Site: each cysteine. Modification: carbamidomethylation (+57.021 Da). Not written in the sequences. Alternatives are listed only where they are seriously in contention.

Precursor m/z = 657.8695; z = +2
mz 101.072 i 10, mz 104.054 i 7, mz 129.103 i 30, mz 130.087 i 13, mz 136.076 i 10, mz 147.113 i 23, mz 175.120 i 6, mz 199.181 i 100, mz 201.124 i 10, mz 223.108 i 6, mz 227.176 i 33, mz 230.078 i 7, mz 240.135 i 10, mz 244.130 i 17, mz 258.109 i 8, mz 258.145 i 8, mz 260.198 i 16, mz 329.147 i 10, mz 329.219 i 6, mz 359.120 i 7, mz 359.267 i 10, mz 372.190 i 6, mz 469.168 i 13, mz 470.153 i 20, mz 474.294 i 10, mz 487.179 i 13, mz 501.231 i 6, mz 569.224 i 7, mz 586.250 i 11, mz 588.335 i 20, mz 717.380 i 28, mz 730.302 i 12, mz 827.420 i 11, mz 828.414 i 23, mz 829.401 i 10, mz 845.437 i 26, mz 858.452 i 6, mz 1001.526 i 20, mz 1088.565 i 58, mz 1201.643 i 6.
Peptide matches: {"ILSGVQENDVLK": "99%"}
Mods: none
Chemical formula: C57H99N15O20
Monoisotopic mass: 1313.7191 Da
Error: +4.1 ppm
Bond coverage: 10 of 11
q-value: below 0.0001
Protein match: Efflux transporter, RND family, MFP subunit (HMPREF9195_01036, A0AA87NSP7)
Order taken from the database: G4-V5
Assignments:
* 147.113 = y1
* 260.198 = y2
* 359.267 = y3
* 474.294 = y4
* 588.335 = y5
* 717.380 = y6
* 845.437 = y7
* 1001.526 = y9
* 1088.565 = y10
* 1201.643 = y11
* 227.176 = b2
* 129.103 = y1-H2O
* 130.087 = y1-NH3
* 827.420 = y7-H2O
* 828.414 = y7-NH3
* 199.181 = a2
* 201.124 = internal-LS
* 230.078 = internal-ND
* 240.135 = internal-LSG-H2O
* 244.130 = internal-SGV
* 258.109 = internal-QE
* 258.145 = internal-LSG
* 329.147 = internal-NDV
* 359.120 = internal-END
* 372.190 = internal-SGVQ
* 487.179 = internal-QEND
* 101.072 = immonium Q

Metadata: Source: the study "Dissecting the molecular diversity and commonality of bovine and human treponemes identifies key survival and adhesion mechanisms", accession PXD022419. The sample: material: cell pellet. The enzyme used for digestion was trypsin. What were the spectra measured on? Q Exactive.